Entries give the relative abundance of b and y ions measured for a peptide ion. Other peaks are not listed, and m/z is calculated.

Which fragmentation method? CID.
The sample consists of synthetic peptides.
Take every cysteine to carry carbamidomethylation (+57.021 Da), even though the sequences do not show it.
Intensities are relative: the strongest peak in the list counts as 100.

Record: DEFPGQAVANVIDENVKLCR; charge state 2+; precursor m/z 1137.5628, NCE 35
448.234: 8 [y3]
576.329: 10 [y4]
674.278: 1 [b6]
675.397: 4 [y5]
680.356: 1 [y11++]
715.875: 2 [y12++]
745.315: 5 [b7]
789.440: 13 [y6]
844.384: 8 [b8]
864.957: 2 [y15++]
893.467: 4 [y16++]
913.950: 1 [b17++]
915.421: 5 [b9]
918.483: 55 [y7]
941.994: 100 [y17++]
970.492: 2 [b18++]
1015.528: 45 [y18++]
1029.464: 6 [b10]
1033.510: 36 [y8]
1050.507: 5 [b19++]
1080.049: 49 [y19++]
1128.532: 51 [b11]
1146.594: 31 [y9]
1241.616: 7 [b12]
1245.662: 18 [y10]
1356.643: 9 [b13]
1359.705: 33 [y11]
1430.742: 62 [y12]
1485.686: 4 [b14]
1529.810: 28 [y13]
1599.729: 2 [b15]
1600.848: 21 [y14]
1698.797: 7 [b16]
1728.906: 2 [y15]
1785.928: 4 [y16]
1826.892: 3 [b17]
1882.980: 6 [y17]
1939.976: 6 [b18]

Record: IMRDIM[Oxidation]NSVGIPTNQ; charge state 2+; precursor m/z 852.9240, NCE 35
261.119: 2 [y2]
459.220: 55 [y4]
572.304: 2 [y5]
629.325: 5 [y6]
728.394: 2 [y7]
776.379: 2 [b6]
779.889: 4 [b14++]
815.426: 1 [y8]
890.422: 1 [b7]
929.469: 1 [y9]
977.454: 2 [b8]
1076.504: 16 [y10]
1133.544: 2 [b10]
1246.628: 100 [b11]

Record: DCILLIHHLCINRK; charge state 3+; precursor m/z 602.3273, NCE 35
276.065: 20 [b2]
303.214: 2 [y2]
389.149: 14 [b3]
402.231: 4 [y6++]
417.257: 1 [y3]
470.761: 9 [y7++]
501.763: 3 [b8++]
502.233: 10 [b4]
530.341: 4 [y4]
539.290: 19 [y8++]
558.305: 5 [b9++]
595.832: 19 [y9++]
615.317: 3 [b5]
638.320: 2 [b10++]
652.374: 49 [y10++]
690.372: 7 [y5]
708.916: 100 [y11++]
728.401: 3 [b6]
751.884: 2 [b12++]
765.458: 80 [y12++]
803.456: 4 [y6]
829.935: 1 [b13++]
865.460: 3 [b7]
940.515: 4 [y7]
1002.519: 2 [b8]

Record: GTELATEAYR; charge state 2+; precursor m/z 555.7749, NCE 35
175.119: 5 [y1]
288.119: 9 [b3]
320.158: 2 [y5++]
338.182: 29 [y2]
355.677: 5 [y6++]
401.203: 22 [b4]
409.219: 31 [y3]
412.219: 2 [y7++]
472.240: 40 [b5]
476.740: 15 [y8++]
527.264: 11 [y9++]
538.262: 100 [y4]
573.288: 11 [b6]
639.310: 81 [y5]
702.330: 13 [b7]
710.347: 64 [y6]
773.368: 21 [b8]
823.431: 23 [y7]
936.431: 11 [b9]
952.473: 6 [y8]

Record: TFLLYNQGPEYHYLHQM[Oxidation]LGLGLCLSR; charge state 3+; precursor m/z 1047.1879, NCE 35
362.207: 8 [b3]
475.292: 4 [b4]
535.266: 2 [y4]
632.331: 2 [y11++]
638.355: 3 [b5]
648.350: 2 [y5]
700.860: 9 [y12++]
705.371: 10 [y6]
752.398: 2 [b6]
757.403: 3 [y13++]
813.883: 1 [b13++]
818.455: 4 [y7]
838.934: 8 [y14++]
875.477: 17 [y8]
880.456: 7 [b7]
907.464: 13 [y15++]
937.478: 4 [b8]
938.954: 6 [b15++]
988.561: 12 [y9]
1002.984: 2 [b16++]
1076.501: 3 [b17++]
1102.043: 42 [y18++]
1130.554: 100 [y19++]
1133.043: 7 [b18++]
1135.596: 6 [y10]
1161.554: 3 [b19++]
1163.573: 3 [b10]
1194.583: 9 [y20++]
1218.096: 5 [b20++]
1246.607: 3 [b21++]
1251.604: 65 [y21++]
1263.655: 7 [y11]
1303.149: 5 [b22++]
1326.636: 1 [b11]
1333.136: 75 [y22++]
1389.678: 26 [y23++]
1400.714: 4 [y12]
1439.706: 3 [b24++]
1446.220: 10 [y24++]
1463.695: 3 [b12]
1513.798: 3 [y13]
1676.861: 2 [y14]
1739.843: 2 [b14]

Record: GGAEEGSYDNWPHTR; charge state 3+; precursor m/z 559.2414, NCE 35
175.119: 11 [y1]
186.087: 3 [b3]
255.643: 2 [y4++]
276.167: 1 [y2]
315.130: 7 [b4]
348.682: 3 [y5++]
405.704: 5 [y6++]
413.226: 2 [y3]
444.173: 15 [b5]
463.217: 11 [y7++]
501.194: 5 [b6]
510.278: 33 [y4]
544.749: 21 [y8++]
588.226: 20 [b7]
616.776: 100 [y10++]
681.297: 80 [y11++]
696.358: 2 [y5]
745.818: 42 [y12++]
751.289: 4 [b8]
781.337: 9 [y13++]
810.401: 1 [y6]
866.316: 1 [b9]
980.359: 2 [b10]

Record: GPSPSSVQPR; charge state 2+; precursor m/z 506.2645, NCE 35
155.081: 3 [b2]
175.119: 3 [y1]
242.114: 18 [b3]
272.172: 19 [y2]
339.166: 2 [b4]
385.711: 100 [y7++]
400.230: 15 [y3]
426.198: 5 [b5]
429.227: 31 [y8++]
477.754: 7 [y9++]
499.299: 14 [y4]
586.331: 16 [y5]
612.299: 5 [b7]
673.363: 9 [y6]
740.357: 11 [b8]
770.416: 61 [y7]
857.448: 15 [y8]

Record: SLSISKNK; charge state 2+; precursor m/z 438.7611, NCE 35
147.113: 3 [y1]
201.123: 28 [b2]
261.156: 6 [y2]
288.155: 11 [b3]
338.703: 53 [y6++]
365.708: 14 [b7++]
389.251: 6 [y3]
395.245: 9 [y7++]
401.239: 4 [b4]
476.283: 31 [y4]
488.271: 2 [b5]
589.367: 19 [y5]
616.366: 2 [b6]
676.399: 100 [y6]
730.409: 20 [b7]

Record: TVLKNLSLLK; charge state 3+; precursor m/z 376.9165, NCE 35
201.123: 11 [b2]
408.271: 2 [y7++]
460.313: 2 [y4]
464.813: 100 [y8++]
514.347: 3 [y9++]

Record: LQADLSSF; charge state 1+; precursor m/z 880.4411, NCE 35
253.118: 1 [y2]
313.187: 3 [b3]
340.150: 4 [y3]
428.214: 31 [b4]
453.234: 5 [y4]
541.298: 93 [b5]
568.261: 13 [y5]
628.330: 87 [b6]
639.298: 44 [y6]
715.362: 100 [b7]
767.357: 4 [y7]

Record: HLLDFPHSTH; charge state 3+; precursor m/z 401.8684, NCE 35
129.066: 2 [y2++]
156.077: 7 [y1]
241.111: 50 [y4++]
251.150: 31 [b2]
257.124: 2 [y2]
289.638: 28 [y5++]
344.156: 15 [y3]
362.195: 4 [b6++]
363.172: 100 [y6++]
364.234: 13 [b3]
420.685: 4 [y7++]
430.724: 7 [b7++]
474.240: 4 [b8++]
477.227: 31 [y8++]
479.261: 74 [b4]
481.215: 20 [y4]
524.764: 7 [b9++]
533.769: 28 [y9++]
578.268: 15 [y5]
626.330: 15 [b5]
725.337: 2 [y6]
840.363: 4 [y7]